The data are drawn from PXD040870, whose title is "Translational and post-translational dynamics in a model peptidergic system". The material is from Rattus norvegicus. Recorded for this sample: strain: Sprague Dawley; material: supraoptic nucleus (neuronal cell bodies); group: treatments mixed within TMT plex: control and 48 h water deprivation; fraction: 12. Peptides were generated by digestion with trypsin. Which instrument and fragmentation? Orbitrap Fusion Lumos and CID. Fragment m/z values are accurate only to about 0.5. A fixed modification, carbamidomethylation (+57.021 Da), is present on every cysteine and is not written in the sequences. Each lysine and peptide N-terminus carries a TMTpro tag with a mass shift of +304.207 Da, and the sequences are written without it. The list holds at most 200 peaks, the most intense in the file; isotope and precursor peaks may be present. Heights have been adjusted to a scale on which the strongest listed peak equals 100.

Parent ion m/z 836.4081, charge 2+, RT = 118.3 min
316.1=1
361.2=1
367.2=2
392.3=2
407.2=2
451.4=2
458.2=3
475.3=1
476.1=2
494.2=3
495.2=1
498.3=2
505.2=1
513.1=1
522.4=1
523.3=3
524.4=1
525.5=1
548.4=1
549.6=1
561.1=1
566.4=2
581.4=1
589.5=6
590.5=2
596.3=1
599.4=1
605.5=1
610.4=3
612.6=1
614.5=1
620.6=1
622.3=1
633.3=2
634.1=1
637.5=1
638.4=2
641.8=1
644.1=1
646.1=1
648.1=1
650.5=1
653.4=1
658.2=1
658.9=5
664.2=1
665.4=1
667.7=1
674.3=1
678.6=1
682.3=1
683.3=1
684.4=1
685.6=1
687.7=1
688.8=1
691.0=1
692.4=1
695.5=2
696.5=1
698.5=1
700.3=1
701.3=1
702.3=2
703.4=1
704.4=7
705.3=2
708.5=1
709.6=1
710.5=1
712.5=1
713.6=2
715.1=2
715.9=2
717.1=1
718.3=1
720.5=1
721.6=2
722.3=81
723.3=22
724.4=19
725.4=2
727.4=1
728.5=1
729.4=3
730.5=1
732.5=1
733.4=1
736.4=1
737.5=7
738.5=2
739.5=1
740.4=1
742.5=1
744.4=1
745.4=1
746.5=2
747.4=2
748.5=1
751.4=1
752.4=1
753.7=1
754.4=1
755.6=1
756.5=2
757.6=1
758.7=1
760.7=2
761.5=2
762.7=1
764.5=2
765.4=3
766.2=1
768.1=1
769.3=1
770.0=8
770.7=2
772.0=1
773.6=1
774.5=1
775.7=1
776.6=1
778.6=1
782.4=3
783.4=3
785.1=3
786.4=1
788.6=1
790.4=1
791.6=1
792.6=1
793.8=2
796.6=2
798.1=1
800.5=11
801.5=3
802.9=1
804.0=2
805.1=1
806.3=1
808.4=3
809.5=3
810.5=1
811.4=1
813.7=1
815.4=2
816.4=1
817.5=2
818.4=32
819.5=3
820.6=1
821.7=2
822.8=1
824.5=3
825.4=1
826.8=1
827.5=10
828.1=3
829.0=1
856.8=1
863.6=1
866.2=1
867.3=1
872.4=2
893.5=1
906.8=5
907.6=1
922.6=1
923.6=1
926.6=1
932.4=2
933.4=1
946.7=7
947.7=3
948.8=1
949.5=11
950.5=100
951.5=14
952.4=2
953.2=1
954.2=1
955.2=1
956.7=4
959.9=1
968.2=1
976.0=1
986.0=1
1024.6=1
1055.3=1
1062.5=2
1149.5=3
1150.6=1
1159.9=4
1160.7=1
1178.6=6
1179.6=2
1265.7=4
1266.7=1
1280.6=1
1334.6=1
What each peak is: y(4) at 494.2, y(6) at 722.3, y(8) at 949.5, y(10) at 1149.5, b(1) at 392.3, b(2) at 523.3, b(3) at 610.4, b(6) at 950.5, b(8) at 1178.6, b(9) at 1265.7, a(5) at 809.5, prec-H2O++ at 827.5, y(4) iso1 at 495.2, b(2) iso1 at 524.4, b(6) iso1 at 951.5, y(10) iso1 at 1150.6, b(8) iso1 at 1179.6, b(9) iso1 at 1266.7
Ranking:
1. SMSINLPMSCLD - high, 99%
PTMs: only the fixed ones
Monoisotopic mass: 1670.8002 Da
Precursor error: +0.8 ppm
Organism: Rattus norvegicus
Measured neutral mass: 1670.802 Da
Residues whose order the peaks leave open: N5-L6, P7-M8, C10-D12